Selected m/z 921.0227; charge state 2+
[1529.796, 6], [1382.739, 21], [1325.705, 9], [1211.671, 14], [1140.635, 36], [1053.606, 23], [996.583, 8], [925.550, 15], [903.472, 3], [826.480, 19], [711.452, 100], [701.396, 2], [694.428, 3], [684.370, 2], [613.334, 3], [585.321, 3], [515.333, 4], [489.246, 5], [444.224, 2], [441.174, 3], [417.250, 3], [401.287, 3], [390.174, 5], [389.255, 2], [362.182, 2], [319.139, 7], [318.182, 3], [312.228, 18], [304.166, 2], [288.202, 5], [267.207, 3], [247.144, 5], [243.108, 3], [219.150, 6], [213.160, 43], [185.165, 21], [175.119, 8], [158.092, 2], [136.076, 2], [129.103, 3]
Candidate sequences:
1) LVVFGNASGAVDPVNILR (probable)
Molecular formula: C83H137N23O24; Explained intensity: 92%; Backbone bonds with an ion: 15 of 17; Source protein: Probable quinone oxidoreductase (BJF96_g8850, A0A2J8EYR9); Location: 245-262
Peak identities: 711.45 [y6]; 213.16 [b2]; 1140.64 [y11]; 1053.61 [y10]; 1382.74 [y14]; 185.17 [a2]; 826.48 [y7]; 312.23 [b3]; 925.55 [y8]; 1211.67 [y12]; 1325.71 [y13]; 175.12 [y1]; 996.58 [y9]; 319.14 [int. FGN]; 219.15 [int. VF-CO]; 1529.80 [y15]; 288.20 [y2]; 390.17 [int. FGNA]; 247.14 [int. VF]; 515.33 [y4]; 401.29 [y3]; 613.33 [b6-NH3]; 694.43 [y6-NH3]; 243.11 [int. GNA]; 684.37 [b7-NH3]; 304.17 [int. VFG]; 701.40 [b7]; 158.09 [y1-NH3]

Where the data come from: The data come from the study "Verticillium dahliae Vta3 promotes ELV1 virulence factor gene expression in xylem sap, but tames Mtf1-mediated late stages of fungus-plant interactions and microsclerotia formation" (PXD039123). Source species: Verticillium dahliae JR2. Experimental condition: strain: JR2; material: mycelium; medium: potato dextrose medium; time: 5 days growth; extract: GFP-Trap pull-down eluate. The proteins were cleaved with trypsin. Note that the instrument was Q Exactive HF. Where isotope peaks gave a fragment's charge, it was converted to its singly charged m/z.